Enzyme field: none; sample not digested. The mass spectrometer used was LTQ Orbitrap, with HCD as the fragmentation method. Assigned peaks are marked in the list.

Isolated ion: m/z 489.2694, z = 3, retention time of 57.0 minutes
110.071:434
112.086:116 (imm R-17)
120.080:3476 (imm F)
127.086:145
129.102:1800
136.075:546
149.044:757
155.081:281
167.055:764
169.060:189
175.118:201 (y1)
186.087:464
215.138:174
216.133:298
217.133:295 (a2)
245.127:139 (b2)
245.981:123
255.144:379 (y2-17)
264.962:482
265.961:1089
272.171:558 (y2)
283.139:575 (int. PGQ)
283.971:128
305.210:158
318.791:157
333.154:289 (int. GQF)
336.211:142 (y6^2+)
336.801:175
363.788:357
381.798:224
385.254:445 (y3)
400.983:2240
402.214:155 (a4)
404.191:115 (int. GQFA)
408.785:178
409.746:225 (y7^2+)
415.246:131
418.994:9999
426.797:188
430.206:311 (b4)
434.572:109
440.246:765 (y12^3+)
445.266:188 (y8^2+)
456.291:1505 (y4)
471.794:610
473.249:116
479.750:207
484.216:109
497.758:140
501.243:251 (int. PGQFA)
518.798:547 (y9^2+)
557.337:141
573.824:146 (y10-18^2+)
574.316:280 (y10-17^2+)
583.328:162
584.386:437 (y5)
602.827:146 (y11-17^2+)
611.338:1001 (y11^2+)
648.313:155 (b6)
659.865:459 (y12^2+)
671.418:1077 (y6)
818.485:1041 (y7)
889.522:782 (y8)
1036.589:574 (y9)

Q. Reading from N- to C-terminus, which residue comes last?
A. The residue is arginine (R).

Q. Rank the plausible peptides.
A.
* FPGQFAFSKALPR (confidence 99%)